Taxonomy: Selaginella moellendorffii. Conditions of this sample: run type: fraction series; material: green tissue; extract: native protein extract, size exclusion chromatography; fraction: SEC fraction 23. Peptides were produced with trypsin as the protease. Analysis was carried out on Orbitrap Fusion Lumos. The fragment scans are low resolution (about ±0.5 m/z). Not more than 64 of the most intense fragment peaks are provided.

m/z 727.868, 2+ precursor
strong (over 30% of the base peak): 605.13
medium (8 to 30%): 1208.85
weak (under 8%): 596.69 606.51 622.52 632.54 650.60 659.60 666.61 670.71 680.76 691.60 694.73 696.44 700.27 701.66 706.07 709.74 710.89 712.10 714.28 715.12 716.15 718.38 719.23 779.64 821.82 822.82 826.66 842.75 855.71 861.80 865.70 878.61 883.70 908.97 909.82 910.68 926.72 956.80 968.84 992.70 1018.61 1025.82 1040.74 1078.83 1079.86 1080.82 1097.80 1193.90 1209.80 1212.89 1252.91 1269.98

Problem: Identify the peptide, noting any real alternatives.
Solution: FVPANFEQLFDK (0.95)

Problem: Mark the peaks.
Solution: 605.13 -> y10++, 719.23 -> parent-H2O++, 779.64 -> y6, 1208.85 -> y10, 1209.80 -> y10 isotope